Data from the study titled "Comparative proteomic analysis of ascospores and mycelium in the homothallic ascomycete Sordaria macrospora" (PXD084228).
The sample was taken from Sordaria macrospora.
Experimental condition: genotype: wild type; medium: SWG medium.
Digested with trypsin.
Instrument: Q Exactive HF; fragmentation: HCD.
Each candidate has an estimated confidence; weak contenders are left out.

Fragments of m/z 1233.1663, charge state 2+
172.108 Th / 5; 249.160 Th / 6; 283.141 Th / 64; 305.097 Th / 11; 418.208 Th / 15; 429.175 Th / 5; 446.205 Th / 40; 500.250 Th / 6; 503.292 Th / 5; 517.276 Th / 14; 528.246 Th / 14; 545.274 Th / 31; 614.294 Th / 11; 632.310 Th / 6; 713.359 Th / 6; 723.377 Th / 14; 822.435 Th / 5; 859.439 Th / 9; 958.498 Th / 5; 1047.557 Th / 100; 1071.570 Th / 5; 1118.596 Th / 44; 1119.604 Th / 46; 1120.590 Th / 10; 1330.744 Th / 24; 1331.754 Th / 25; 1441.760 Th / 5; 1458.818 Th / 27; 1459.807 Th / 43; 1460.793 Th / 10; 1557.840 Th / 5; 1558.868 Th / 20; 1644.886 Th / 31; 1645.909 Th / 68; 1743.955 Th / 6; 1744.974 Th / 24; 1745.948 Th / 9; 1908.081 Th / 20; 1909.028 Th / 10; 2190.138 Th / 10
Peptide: YLPGQYVSVQVLAPQVGYLQSR
P(correct): 0.90
Other possibilities: none in contention
Modified residues: none
Calculated monoisotopic mass: 2464.3114 Da
Precursor mass error: +2.7 ppm
Share of listed intensity explained: 58%
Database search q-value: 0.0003
Protein match: nitric oxide dioxygenase (SMACR_05696, A0A8S8ZP45)
Taxon: Sordaria macrospora
Neutral mass: 2464.318 Da
Residues the ladder does not order: Y1-Y6, S8-V9, V11-L12, P14-Q15, G17-Y18, L19-R22
Assigned peaks:
172.108 Th / 5 = none; 249.160 Th / 6 = a2; 283.141 Th / 64 = internal PGQ; 305.097 Th / 11 = none; 418.208 Th / 15 = none; 429.175 Th / 5 = none; 446.205 Th / 40 = internal PGQY; 500.250 Th / 6 = none; 503.292 Th / 5 = y4; 517.276 Th / 14 = none; 528.246 Th / 14 = none; 545.274 Th / 31 = internal PGQYV; 614.294 Th / 11 = none; 632.310 Th / 6 = none; 713.359 Th / 6 = none; 723.377 Th / 14 = y6; 822.435 Th / 5 = y7; 859.439 Th / 9 = none; 958.498 Th / 5 = none; 1047.557 Th / 100 = y9; 1071.570 Th / 5 = none; 1118.596 Th / 44 = y10; 1119.604 Th / 46 = y10 13C; 1120.590 Th / 10 = none; 1330.744 Th / 24 = y12; 1331.754 Th / 25 = y12 13C; 1441.760 Th / 5 = y13-NH3; 1458.818 Th / 27 = y13; 1459.807 Th / 43 = none; 1460.793 Th / 10 = none; 1557.840 Th / 5 = none; 1558.868 Th / 20 = none; 1644.886 Th / 31 = y15; 1645.909 Th / 68 = none; 1743.955 Th / 6 = y16; 1744.974 Th / 24 = none; 1745.948 Th / 9 = none; 1908.081 Th / 20 = none; 1909.028 Th / 10 = none; 2190.138 Th / 10 = none